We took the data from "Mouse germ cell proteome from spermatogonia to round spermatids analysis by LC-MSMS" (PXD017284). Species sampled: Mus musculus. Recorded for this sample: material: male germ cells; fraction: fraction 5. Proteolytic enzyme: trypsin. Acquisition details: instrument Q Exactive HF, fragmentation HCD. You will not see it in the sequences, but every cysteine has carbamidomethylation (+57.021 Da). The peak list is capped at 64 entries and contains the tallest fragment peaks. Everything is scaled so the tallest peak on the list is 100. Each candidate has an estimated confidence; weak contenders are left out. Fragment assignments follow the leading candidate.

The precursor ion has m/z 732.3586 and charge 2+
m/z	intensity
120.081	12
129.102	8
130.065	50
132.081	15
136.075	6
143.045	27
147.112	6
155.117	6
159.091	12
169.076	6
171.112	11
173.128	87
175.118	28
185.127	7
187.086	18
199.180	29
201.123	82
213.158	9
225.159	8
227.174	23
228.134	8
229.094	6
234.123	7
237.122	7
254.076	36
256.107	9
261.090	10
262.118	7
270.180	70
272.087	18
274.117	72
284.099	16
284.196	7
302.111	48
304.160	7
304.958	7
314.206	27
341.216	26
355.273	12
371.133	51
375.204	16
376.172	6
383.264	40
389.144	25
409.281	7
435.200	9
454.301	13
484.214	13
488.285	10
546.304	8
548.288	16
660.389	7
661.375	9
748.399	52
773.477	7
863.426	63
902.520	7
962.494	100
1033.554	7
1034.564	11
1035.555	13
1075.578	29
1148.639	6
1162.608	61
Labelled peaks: 175.118 = y1, 304.160 = y2, 435.200 = y3, 548.288 = y4, 748.399 = y6, 863.426 = y7, 962.494 = y8, 1075.578 = y9, 1162.608 = y10, 302.111 = b2, 389.144 = b3, 284.099 = b2-H2O, 371.133 = b3-H2O, 484.214 = b4-H2O, 274.117 = a2, 173.128 = SI-CO internal, 199.180 = IL-CO internal, 201.123 = SI internal, 213.158 = IV internal, 227.174 = IL internal, 261.090 = ME internal, 314.206 = SIL internal, 159.091 = imm W
Possible peptides:
1) DWSIVDSILMER (prob. 0.99)
Mods: none | Precursor mass error: -6.8 ppm | Explained intensity: 61% | Cleavages seen: 9 of 11 | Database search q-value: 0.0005 | Organism: Mus musculus | Measured neutral mass: 1462.703 Da | Termini: one end was not made by the enzyme